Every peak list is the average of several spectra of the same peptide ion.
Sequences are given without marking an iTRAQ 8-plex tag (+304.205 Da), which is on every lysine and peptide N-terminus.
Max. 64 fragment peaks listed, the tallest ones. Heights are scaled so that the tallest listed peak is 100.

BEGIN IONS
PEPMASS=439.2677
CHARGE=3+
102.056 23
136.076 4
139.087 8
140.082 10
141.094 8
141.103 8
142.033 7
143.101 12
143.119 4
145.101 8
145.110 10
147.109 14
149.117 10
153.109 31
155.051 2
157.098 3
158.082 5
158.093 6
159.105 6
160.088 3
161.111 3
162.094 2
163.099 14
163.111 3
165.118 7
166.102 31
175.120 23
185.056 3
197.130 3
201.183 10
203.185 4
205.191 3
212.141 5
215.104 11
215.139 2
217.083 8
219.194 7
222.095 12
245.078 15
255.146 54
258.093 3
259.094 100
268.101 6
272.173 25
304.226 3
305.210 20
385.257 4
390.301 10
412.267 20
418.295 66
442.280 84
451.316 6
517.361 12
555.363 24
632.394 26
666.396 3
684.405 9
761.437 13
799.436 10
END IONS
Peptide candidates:
- IVDEIGLPR | 0.99
Modified residues: only the fixed ones; Monoisotopic mass: 1314.7814 Da; Bonds covered: 8 of 8; Protein's organism: Escherichia coli
Peak identities: 102.06 is immonium E; 158.09 is y(1)-NH3; 175.12 is y(1); 215.10 is internal-VD; 217.08 is internal-DE-CO; 245.08 is internal-DE; 255.15 is y(2)-NH3; 272.17 is y(2); 305.21 is intact tag; 385.26 is y(3); 390.30 is a(1); 418.30 is b(1); 442.28 is y(4); 517.36 is b(2); 555.36 is y(5); 632.39 is b(3); 666.40 is y(6)-H2O; 684.41 is y(6); 761.44 is b(4); 799.44 is y(7)

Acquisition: organism=Escherichia coli. The spectra were recorded with HCD fragmentation.